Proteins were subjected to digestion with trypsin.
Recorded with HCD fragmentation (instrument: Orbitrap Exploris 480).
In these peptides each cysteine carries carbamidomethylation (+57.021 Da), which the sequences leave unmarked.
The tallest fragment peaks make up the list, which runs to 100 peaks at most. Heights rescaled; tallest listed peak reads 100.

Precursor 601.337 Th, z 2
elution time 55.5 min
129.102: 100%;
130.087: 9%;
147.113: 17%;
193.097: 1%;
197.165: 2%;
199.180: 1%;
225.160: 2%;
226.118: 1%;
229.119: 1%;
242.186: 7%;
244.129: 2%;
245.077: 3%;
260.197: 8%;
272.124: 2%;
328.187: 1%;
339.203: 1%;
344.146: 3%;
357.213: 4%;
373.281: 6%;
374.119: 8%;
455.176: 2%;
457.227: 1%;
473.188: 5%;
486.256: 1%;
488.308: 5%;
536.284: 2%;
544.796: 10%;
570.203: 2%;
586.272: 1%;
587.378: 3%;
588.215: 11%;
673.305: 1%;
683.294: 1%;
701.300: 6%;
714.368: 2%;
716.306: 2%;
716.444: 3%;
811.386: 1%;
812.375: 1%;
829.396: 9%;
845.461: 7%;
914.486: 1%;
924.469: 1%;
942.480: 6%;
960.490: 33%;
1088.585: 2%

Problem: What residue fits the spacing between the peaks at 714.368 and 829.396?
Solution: The step is 115.028; aspartate (D) has residue mass 115.027 and matches it.

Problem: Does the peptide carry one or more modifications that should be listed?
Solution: None to report.

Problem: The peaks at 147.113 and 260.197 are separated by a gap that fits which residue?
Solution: The gap equals 113.084 and corresponds to leucine or isoleucine (L/I), which has a residue mass of 113.084.

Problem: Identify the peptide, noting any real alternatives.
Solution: {"LKDEEVDIIK": 0.99}

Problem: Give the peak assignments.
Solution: y1 147.113, y2 260.197, y3 373.281, y4 488.308, y5 587.378, y7 845.461, y8 960.490, y9 1088.585, y9²⁺ 544.796, b2 242.186, b3 357.213, b4 486.256, b6 714.368, b7 829.396, b8 942.480, y1-H2O 129.102, y1-NH3 130.087, y9-NH3²⁺ 536.284, b2-NH3 225.160, b3-H2O 339.203, b7-H2O 811.386, b7-NH3 812.375, b8-H2O 924.469, a8 914.486, int EV 229.119, int KD 244.129, int DE 245.077, int VDI 328.187, int EVD 344.146, int DEE 374.119, int EVDI 457.227, int DEEV 473.188